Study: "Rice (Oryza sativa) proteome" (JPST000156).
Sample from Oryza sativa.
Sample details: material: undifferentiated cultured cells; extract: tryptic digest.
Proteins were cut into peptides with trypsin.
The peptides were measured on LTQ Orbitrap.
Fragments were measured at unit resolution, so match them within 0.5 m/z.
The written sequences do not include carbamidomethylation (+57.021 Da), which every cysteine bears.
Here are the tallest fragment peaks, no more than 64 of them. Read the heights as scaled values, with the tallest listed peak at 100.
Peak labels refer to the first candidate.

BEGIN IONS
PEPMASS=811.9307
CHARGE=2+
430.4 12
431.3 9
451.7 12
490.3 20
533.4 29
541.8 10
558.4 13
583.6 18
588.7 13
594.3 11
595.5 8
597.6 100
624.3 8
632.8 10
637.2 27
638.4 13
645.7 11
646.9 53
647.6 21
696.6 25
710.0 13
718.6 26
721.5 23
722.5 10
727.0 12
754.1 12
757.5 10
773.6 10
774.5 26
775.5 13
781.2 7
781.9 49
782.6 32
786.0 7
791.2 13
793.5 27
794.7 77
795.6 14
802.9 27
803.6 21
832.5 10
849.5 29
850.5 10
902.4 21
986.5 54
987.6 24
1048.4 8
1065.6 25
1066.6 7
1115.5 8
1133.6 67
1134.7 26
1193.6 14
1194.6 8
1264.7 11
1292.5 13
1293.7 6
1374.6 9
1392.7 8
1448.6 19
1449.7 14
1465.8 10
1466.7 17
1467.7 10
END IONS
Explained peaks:
y4+: 430.4
b4+: 490.3
y5+: 558.4
b9++: 597.6
b10++: 646.9
b11++: 696.6
y6+: 721.5
y6+ isotope: 722.5
y11++: 727.0
b6+: 774.5
b6+ isotope: 775.5
parent-H2O++: 802.9
y7-NH3+: 832.5
y7+: 849.5
y7+ isotope: 850.5
b7+: 902.4
y8+: 986.5
y8+ isotope: 987.6
b8-NH3+: 1048.4
b8+: 1065.6
b8+ isotope: 1066.6
y9+: 1133.6
y9+ isotope: 1134.7
b9+: 1193.6
b9+ isotope: 1194.6
b10+: 1292.5
b10+ isotope: 1293.7
b11-NH3+: 1374.6
b12+: 1448.6
b12+ isotope: 1449.7
Interpretation: VAYRFHQYQVVGR
Reliability: firm, 99%
Modifications: none; Theoretical neutral mass: 1621.8477 Da; Mass error: -0.6 ppm; Explained intensity: 54%; Backbone bonds with an ion: 10 of 12; Taxon: Oryza sativa; Precursor neutral mass: 1621.847 Da